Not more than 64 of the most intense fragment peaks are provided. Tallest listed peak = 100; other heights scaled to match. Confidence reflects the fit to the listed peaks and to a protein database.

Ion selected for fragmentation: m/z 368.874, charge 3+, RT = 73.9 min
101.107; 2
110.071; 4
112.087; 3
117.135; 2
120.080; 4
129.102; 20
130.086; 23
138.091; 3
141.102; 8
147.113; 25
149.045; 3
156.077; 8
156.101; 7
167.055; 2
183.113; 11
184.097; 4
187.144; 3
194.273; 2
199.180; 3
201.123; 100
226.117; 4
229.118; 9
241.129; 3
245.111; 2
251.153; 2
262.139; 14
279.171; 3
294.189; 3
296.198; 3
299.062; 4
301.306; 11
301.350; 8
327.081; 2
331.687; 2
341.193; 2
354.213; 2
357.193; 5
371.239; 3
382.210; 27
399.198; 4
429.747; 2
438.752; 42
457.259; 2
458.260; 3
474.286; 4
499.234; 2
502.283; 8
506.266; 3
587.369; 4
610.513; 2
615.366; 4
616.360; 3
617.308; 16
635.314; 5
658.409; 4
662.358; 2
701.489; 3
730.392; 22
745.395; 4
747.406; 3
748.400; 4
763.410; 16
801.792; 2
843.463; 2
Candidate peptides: {"DLITRMLDK": 0.99}
Intensity explained: 65%
Bonds covered: 7 of 8
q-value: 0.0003
Species: Mus musculus
Neutral mass: 1103.600 Da
Order not shown by the fragments: D1-L2
Fragment annotation:
ion	m/z
a2	201.123
y7^2	438.752
y6^2	382.210
y1	147.113
y1-NH3	130.086
b6	730.392
y1-H2O	129.102
y6	763.410
y2	262.139
b2	229.118
int ITRM	502.283
y6-H2O	745.395
imm(R-NH3)	112.087
int ITR	371.239
y4	506.266
y5^2	331.687
y7-H2O^2	429.747
y5	662.358
imm(K)	101.107
y2-NH3	245.111
b7	843.463

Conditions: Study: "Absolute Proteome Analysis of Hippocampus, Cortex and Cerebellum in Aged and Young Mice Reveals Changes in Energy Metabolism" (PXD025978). Sample: Mus musculus. Sample details: strain: C57BL/10J; extract: SDS lysate, MED FASP LysC and trypsin digest. Cleavage enzyme: trypsin. MS/MS on Q Exactive HF, fragmentation by HCD.